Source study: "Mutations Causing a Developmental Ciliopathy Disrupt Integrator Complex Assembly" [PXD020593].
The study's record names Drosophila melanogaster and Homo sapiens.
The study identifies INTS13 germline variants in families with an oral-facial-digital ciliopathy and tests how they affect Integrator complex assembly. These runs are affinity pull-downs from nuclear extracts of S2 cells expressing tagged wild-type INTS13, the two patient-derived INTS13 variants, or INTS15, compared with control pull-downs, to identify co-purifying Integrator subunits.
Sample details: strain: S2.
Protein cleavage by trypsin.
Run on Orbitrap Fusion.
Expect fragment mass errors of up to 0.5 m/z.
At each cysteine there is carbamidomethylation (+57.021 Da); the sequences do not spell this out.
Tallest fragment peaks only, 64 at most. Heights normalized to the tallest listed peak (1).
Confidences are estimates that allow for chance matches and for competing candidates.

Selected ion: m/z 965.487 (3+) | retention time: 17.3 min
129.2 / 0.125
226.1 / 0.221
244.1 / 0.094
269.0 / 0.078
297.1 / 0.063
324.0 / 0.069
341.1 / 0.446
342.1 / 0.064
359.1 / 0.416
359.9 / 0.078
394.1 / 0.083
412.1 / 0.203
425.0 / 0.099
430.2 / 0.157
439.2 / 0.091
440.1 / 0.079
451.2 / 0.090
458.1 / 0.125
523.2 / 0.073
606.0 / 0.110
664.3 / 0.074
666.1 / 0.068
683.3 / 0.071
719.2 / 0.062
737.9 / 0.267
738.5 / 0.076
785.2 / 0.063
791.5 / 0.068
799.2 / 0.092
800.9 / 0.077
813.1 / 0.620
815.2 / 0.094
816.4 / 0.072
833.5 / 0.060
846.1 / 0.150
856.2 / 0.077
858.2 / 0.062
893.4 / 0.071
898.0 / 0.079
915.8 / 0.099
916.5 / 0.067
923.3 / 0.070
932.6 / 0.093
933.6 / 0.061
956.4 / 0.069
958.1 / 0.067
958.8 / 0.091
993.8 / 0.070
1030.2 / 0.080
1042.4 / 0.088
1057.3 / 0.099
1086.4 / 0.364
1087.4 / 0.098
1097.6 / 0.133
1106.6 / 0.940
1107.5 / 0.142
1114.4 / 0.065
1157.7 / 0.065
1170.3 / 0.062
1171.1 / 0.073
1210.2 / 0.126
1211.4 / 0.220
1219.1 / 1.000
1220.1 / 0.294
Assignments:
y29²⁺: 1219.1
y26²⁺: 1106.6
y29³⁺: 813.1
b3-H2O: 341.1
b3: 359.1
y12: 1086.4
b2-H2O: 226.1
a4: 430.2
y30³⁺: 846.1
y26-H2O²⁺: 1097.6
y29-H2O²⁺: 1210.2
y1-H2O: 129.2
b4: 458.1
y12 M+1: 1087.4
b2: 244.1
y10: 932.6
y22²⁺: 958.8
b3 M+1: 359.9
b7: 683.3
y21²⁺: 923.3
y23²⁺: 993.8
b7-NH3: 666.1
y10 M+1: 933.6
Likeliest peptide: ENDVPGAPGAAAAGTATASAKPGPAAATTTATK
Posterior probability: 90%
Molecular formula: C121H200N36O46 | Monoisotopic mass: 2893.4417 Da | Species: Drosophila melanogaster | Order taken from the database: E1-N2, P5-A7, P8-A10, A13-K21, P22-G23, P24-K33